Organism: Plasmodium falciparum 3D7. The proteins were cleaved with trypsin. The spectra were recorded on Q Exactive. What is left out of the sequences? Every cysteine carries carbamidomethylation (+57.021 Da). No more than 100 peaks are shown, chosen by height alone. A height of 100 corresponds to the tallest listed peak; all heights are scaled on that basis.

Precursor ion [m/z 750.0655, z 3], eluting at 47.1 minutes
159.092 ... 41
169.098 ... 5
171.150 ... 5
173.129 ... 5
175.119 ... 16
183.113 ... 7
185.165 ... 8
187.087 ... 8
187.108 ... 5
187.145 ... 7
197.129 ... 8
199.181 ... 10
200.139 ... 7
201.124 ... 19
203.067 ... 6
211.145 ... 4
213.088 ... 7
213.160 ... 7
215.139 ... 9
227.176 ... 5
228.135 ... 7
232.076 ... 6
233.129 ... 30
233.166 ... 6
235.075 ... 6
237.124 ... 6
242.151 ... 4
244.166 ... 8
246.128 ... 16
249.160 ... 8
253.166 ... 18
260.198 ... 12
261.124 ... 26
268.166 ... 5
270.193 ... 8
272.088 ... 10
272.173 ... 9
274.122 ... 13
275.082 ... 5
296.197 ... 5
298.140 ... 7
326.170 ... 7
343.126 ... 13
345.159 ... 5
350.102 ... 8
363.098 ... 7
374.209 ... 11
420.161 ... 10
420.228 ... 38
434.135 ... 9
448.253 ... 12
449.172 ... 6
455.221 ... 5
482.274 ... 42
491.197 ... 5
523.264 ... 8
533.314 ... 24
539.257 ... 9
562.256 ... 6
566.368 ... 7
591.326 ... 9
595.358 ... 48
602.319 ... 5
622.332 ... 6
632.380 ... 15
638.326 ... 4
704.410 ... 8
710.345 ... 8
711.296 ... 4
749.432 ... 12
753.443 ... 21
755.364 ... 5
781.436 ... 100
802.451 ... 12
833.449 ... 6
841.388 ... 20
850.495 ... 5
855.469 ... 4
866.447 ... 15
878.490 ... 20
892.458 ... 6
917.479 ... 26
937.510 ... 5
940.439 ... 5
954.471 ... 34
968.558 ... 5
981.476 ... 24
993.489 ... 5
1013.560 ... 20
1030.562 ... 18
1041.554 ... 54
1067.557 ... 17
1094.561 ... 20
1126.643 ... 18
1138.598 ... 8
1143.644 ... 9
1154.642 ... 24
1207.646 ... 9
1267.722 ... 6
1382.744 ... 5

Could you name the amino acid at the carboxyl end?
Lysine (K)

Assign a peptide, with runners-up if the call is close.
* LRPDIWPYLLDSM[Oxidation]VLCLK: 99%

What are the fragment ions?
immonium W at 159.092, b3-H2O++ at 175.119, internal VL-CO at 185.165, internal LL-CO at 199.181, internal DS at 203.067, internal PD at 213.088, internal VL at 213.160, internal LL at 227.176, b4-NH3++ at 233.129, internal SM[Oxidation] at 235.075, internal LC-CO at 246.128, b2-NH3 at 253.166, y2 at 260.198, internal PY at 261.124, b2 at 270.193, internal LC at 274.122, internal PDI at 326.170, internal DSM[Oxidation] at 350.102, internal PYL at 374.209, y3 at 420.228, internal DSM[Oxidation]V at 449.172, b4 at 482.274, y4 at 533.314, b5 at 595.358, internal PYLLD at 602.319, y5 at 632.380, a6 at 753.443, b6 at 781.436, y7-CH4SO at 802.451, a7 at 850.495, y7 at 866.447, b7 at 878.490, y8-CH4SO at 917.479, y8 at 981.476, a8 at 1013.560, y9-CH4SO at 1030.562, b8 at 1041.554, y9 at 1094.561, a9 at 1126.643, y10-CH4SO at 1143.644, b9 at 1154.642, y10 at 1207.646, b10 at 1267.722, b11 at 1382.744